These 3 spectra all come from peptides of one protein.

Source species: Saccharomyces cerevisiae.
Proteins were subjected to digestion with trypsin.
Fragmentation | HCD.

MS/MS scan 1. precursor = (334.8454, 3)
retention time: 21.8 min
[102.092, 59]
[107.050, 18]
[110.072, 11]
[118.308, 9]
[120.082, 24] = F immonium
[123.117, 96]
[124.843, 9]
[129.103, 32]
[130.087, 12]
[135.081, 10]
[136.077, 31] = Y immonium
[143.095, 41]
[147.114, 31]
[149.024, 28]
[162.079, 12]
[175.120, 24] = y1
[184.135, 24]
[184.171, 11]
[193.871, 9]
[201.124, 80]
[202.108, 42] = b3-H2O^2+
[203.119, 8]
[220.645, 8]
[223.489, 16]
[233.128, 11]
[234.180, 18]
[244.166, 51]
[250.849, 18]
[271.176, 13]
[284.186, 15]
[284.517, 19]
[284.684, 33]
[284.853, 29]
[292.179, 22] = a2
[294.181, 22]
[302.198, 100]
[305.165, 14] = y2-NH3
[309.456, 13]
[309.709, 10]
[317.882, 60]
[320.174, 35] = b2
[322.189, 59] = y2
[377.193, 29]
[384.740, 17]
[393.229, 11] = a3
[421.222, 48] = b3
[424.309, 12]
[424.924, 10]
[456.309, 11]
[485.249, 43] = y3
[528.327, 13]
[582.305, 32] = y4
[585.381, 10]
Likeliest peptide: RYTPYFR
Conf.: 95%
Competing matches: none

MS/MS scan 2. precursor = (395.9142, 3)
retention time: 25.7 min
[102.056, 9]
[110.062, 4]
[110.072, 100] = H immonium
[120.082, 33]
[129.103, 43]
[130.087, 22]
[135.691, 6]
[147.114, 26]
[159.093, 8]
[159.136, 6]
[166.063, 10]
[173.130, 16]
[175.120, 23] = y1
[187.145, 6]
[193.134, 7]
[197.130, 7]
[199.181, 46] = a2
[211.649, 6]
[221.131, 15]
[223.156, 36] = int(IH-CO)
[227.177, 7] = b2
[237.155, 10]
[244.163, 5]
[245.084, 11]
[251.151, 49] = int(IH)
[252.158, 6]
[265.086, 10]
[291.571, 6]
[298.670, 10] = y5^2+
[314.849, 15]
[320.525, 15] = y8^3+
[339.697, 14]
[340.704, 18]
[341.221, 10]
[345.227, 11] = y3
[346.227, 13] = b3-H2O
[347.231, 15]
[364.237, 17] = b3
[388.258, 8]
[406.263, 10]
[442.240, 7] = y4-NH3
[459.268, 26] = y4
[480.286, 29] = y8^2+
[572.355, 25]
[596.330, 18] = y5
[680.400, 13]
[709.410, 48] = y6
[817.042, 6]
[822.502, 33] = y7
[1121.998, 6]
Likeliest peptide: LIHLLHNGLR
Conf.: 99%
Competing matches: none

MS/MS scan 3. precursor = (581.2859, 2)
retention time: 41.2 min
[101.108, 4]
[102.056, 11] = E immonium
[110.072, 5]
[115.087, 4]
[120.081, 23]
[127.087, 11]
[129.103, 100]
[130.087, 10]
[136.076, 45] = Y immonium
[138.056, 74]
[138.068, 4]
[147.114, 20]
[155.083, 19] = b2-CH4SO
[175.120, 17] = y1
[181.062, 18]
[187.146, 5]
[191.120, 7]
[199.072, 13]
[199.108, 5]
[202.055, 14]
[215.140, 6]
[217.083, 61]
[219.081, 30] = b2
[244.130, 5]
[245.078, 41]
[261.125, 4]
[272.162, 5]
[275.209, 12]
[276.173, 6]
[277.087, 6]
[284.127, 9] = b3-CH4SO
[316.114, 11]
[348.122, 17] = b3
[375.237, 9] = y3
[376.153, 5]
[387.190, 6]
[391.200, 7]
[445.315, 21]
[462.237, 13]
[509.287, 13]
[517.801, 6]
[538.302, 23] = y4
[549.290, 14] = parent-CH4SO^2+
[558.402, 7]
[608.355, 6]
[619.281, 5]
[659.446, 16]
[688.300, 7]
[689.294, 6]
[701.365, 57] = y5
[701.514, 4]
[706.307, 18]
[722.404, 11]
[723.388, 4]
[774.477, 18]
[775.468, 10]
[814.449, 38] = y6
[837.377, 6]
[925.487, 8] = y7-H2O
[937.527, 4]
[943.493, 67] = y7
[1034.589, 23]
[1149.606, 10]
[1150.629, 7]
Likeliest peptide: AM[Oxidation]ELYYSLR
Conf.: 99%
Competing matches: none

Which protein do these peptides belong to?
RNA-binding protein RMD9, mitochondrial (RMD9, P53140).

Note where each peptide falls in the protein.
AMELYYSLR (133-141), LIHLLHNGLR (154-163), RYTPYFR (593-599).

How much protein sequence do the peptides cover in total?
Sequence coverage is 4% (26 of 646 residues).